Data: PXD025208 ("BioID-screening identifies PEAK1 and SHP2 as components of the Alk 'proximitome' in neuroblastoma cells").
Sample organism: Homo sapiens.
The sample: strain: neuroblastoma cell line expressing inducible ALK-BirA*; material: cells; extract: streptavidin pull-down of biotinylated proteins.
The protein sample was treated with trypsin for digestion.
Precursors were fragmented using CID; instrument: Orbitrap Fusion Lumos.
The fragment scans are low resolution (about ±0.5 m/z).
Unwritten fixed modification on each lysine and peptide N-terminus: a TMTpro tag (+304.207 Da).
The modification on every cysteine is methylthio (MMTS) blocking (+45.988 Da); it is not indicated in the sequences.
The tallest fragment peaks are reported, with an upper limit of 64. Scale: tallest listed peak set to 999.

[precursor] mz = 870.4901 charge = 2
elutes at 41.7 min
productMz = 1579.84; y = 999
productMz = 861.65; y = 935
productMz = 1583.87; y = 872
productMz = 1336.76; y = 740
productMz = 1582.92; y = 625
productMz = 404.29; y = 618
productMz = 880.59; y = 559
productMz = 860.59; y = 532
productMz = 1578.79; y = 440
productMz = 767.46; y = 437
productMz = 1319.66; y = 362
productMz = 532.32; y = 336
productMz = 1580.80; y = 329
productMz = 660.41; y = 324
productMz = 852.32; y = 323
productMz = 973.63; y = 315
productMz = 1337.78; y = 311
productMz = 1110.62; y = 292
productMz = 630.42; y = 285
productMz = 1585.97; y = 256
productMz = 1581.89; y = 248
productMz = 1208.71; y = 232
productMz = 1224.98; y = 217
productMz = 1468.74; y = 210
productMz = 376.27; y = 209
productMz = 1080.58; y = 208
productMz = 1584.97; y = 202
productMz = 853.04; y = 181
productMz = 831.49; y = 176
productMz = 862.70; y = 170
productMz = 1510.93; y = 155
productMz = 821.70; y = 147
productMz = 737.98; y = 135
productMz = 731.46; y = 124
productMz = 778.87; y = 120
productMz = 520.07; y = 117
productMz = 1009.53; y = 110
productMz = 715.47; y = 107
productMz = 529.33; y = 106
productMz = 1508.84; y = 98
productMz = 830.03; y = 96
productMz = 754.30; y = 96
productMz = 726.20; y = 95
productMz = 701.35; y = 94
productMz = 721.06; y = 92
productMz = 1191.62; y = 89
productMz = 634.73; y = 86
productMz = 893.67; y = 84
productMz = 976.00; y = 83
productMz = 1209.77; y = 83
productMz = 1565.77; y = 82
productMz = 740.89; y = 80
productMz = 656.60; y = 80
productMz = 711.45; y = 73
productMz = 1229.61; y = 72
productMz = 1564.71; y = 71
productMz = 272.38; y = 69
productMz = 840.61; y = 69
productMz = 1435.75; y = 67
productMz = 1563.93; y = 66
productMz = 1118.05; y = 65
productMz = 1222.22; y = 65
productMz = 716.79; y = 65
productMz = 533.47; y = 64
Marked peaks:
- 272.38: y2+ +PR
- 529.33: y5+ +GSL
- 630.42: y6+ +T
- 767.46: y7+ +H
- 880.59: y8+ +L
- 1009.53: y9+ +E
- 1080.58: y10+ +A
- 1208.71: y11+ +Q
- 1336.76: y12+ +Q
- 404.29: b1+ +V
- 532.32: b2+ +Q
- 660.41: b3+ +Q
- 731.46: b4+ +A
- 860.59: b5+ +E
- 973.63: b6+ +L
- 1110.62: b7+ +H
- 1468.74: b11+
- 1565.77: b12+ +P
- 1191.62: y11-NH3+
- 376.27: a1+
- 861.65: precursor-H2O++
- 533.47: b2+ iso1
- 1209.77: y11+ iso1
- 1337.78: y12+ iso1
Peptide: VQQAELHTGSLPR (99%)
Formula: C69[13C]7H127N21[15N]2O23 | Calculated monoisotopic mass: 1738.9651 Da | Precursor error: +0.3 ppm | Explained intensity: 48% | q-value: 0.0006 | Organism: Homo sapiens | Neutral mass: 1738.966 Da | Order not fixed by the main ion series: G9-L11